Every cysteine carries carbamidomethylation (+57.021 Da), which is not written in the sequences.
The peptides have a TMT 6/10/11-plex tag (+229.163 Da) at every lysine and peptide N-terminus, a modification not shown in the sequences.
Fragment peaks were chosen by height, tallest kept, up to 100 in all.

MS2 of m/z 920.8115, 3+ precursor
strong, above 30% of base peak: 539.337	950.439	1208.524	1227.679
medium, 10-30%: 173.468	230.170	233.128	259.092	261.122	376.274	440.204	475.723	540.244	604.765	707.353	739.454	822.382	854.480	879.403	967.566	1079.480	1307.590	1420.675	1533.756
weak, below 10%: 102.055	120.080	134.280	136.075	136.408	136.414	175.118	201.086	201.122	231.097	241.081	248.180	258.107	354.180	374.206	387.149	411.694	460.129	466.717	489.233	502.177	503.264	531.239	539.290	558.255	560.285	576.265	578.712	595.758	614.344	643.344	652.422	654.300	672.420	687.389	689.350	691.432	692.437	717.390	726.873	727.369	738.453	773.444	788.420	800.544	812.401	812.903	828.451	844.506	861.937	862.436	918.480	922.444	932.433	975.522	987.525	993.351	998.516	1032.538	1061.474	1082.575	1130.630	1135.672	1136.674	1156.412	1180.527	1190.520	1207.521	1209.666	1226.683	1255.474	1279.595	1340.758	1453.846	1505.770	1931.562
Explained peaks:
y1 376.274
y2 539.337
y3 652.422
y4 739.454
y5 854.480
y6 967.566
y7 1130.630
y8 1227.679
y8++ 614.344
y9 1340.758
y10 1453.846
b3 503.264
b4 560.285
b5 707.353
b6 822.382
b7 879.403
b8 950.439
b9 1079.480
b10 1208.524
b11 1307.590
b12 1420.675
b13 1533.756
y8-H2O 1209.666
b5-H2O 689.350
b8-H2O 932.433
b9-H2O 1061.474
b10-H2O 1190.520
a8 922.444
a10 1180.527
a11 1279.595
a13 1505.770
internal-AE 201.086
internal-SL 201.122
internal-EE-CO 231.097
internal-PY-CO 233.128
internal-EE-H2O 241.081
internal-GAE 258.107
internal-EE 259.092
internal-PY 261.122
internal-LPY 374.206
internal-GAEE 387.149
internal-PYLD 489.233
internal-PYLDS 576.265
immonium E 102.055
immonium F 120.080
immonium Y 136.075
whole tag 230.170
Putative IDs:
1. DGTGFDGAEEVLLPYLDSLYK (confidence 99%)
Modifications: only the fixed ones
Chemical formula: C121[13C]8H196N24[15N]2O40
Monoisotopic mass: 2759.4311 Da
Mass error: -6.7 ppm
Backbone bonds with an ion: 18 of 20
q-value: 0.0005
Species: Chaetomium thermophilum
Observed mass: 2759.413 Da
Residues the ladder does not order: D1-T3

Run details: Material from Thermochaetoides thermophila was analysed. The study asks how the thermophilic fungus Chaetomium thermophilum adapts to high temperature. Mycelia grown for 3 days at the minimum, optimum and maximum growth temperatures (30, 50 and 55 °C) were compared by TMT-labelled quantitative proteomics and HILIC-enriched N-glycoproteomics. Recorded for this sample: strain: CGMCC 3.17990; material: mycelium; medium: CCM medium; time: 3 days growth; temperature: 30, 50 and 55 °C mixed in one TMT set; fraction: 16. For digestion, trypsin was used. MS instrument: Q Exactive Plus | fragmentation: HCD.